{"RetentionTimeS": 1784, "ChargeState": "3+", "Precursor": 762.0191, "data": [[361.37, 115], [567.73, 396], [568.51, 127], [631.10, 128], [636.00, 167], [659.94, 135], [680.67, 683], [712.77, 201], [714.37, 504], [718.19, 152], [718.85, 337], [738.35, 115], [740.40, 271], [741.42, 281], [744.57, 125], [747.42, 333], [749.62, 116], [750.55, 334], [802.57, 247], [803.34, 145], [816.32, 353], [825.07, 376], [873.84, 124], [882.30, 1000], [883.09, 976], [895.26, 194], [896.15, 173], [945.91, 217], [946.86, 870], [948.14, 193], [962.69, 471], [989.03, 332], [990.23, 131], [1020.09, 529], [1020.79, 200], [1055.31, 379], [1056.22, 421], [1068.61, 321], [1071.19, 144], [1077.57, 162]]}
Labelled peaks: 361.37 is y3 +ADR, 567.73 is y9++, 825.07 is y14++, 882.30 is y15++ +D, 946.86 is y16++ +K, 1020.09 is y17++ +F, 680.67 is y17+++, 962.69 is b16++, 1055.31 is b18++ +AD
Plausible peptides:
- MNFKDQGITDEMLERDADR | highly likely
Modified residues: none | Mass error: +4.2 ppm | Matched intensity: 39% | From protein: Aldehyde-alcohol dehydrogenase (C8U37_1337, A0A2T5I843)

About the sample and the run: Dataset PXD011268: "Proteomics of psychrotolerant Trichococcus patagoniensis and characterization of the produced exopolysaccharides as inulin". Sampled organism(s): Trichococcus patagoniensis. Sample conditions: strain: DSM 18806T; material: cells; treatment: growth at 30 °C; extract: French press lysate, in-gel tryptic digest; fraction: gel slice a. Proteolysis was carried out with trypsin. Data were collected with CID fragmentation on LTQ Orbitrap. Fragment m/z values are accurate only to about 0.5.